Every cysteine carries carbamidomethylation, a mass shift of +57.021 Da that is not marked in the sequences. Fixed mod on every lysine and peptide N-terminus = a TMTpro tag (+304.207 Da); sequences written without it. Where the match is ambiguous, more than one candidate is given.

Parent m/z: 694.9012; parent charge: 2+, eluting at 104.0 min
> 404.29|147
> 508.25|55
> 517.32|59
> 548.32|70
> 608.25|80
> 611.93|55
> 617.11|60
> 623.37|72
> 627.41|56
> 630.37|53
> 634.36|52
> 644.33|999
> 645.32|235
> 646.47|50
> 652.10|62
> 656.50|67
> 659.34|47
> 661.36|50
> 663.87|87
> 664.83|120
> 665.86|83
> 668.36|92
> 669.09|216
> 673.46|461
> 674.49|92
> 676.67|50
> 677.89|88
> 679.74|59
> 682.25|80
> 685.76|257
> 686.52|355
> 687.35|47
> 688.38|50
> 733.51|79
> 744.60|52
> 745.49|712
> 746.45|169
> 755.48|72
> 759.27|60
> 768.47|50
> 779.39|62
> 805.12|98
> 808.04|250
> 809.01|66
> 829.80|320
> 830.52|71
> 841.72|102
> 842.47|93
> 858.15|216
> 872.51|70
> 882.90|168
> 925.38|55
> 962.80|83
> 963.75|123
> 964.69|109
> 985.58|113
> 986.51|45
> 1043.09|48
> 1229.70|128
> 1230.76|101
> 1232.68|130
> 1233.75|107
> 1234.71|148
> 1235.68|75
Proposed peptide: VLLDHFANR
Match confidence: 98%
Lower-ranked matches: nothing close
Mods: only the fixed ones | Theoretical neutral mass: 1387.7897 Da | Precursor error: -1.3 ppm | Explained intensity: 35% | Bond coverage: 4 of 8 | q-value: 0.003 | Source protein: Neurogenic locus notch homolog protein 1 (NOTCH1, P46531) | Location: 2079-2087 | Observed mass: 1387.788 Da | Order not fixed by the main ion series: H5-R9
Fragment matches: {"404.29": "b1", "517.32": "b2", "627.41": "y5-NH3", "630.37": "b3", "644.33": "y5", "645.32": "y5 13C", "685.76": "prec-H2O²⁺", "745.49": "b4", "746.45": "b4 13C", "759.27": "y6", "872.51": "y7", "985.58": "y8", "986.51": "y8 13C"}

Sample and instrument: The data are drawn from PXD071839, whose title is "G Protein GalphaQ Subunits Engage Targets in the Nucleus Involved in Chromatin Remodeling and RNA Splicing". Sample origin: Homo sapiens. Sample conditions: strain: HEK293A; material: cells; extract: streptavidin pulldown of biotinylated proteins; multiplexed conditions: Galphaq(Q209L)-TurboID, Galphaq(wild type)-TurboID, TurboID-CaaX control. Proteins were cut into peptides with trypsin. Spectra were acquired by CID fragmentation; the instrument was Orbitrap Fusion. Fragments were measured at unit resolution, so match them within 0.5 m/z.